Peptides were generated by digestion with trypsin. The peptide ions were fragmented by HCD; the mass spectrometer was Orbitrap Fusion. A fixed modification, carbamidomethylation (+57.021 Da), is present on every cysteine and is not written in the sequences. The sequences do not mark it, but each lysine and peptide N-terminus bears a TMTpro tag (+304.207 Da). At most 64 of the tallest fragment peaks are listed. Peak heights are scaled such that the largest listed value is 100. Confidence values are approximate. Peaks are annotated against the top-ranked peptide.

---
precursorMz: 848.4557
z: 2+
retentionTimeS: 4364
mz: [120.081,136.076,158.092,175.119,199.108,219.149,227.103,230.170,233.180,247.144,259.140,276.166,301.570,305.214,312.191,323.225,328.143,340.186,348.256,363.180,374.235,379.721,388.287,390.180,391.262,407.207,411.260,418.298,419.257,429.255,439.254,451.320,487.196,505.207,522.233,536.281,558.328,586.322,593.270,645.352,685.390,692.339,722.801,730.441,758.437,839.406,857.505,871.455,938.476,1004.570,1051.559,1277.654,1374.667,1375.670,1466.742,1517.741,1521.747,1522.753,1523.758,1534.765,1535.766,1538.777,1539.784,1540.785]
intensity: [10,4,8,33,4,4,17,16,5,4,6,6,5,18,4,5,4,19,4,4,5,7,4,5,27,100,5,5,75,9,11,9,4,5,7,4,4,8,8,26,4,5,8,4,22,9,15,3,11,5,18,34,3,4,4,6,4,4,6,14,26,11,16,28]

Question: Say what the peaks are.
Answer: [(175.119, "y1 +R"), (276.166, "y2 +T"), (407.207, "y3 +M"), (522.233, "y4 +D"), (593.270, "y5 +A"), (692.339, "y6 +V"), (839.406, "y7 +F"), (938.476, "y8 +V"), (1051.559, "y9 +I"), (1277.654, "y11 +PE"), (419.257, "b1 +N"), (645.352, "b3 +PE"), (758.437, "b4 +I"), (857.505, "b5 +V"), (1004.570, "b6 +F"), (158.092, "y1-NH3"), (259.140, "y2-NH3"), (390.180, "y3-NH3"), (505.207, "y4-NH3"), (391.262, "a1"), (730.441, "a4"), (199.108, "int PE-CO"), (219.149, "int VF-CO"), (227.103, "int PE"), (247.144, "int VF"), (340.186, "int PEI"), (439.254, "int PEIV"), (586.322, "int PEIVF"), (685.390, "int PEIVFV"), (120.081, "imm(F)"), (305.214, "whole tag")]

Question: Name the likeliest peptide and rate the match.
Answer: NPEIVFVADMTR
Conf.: 99%
Could also be: none in contention

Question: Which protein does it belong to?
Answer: Vacuolar protein sorting 13 homolog A (Vps13a, A0A8I5ZVN0), residues 1553 to 1564 (shared; other genes: 1).

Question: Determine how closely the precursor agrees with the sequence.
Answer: Since the calculated m/z is 848.4566, the error works out to -1.1 ppm.

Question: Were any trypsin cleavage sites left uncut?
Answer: It has none.

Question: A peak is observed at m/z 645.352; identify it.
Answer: The peak at m/z 645.352 is b3: the first 3 residues (NPE), charge 1+.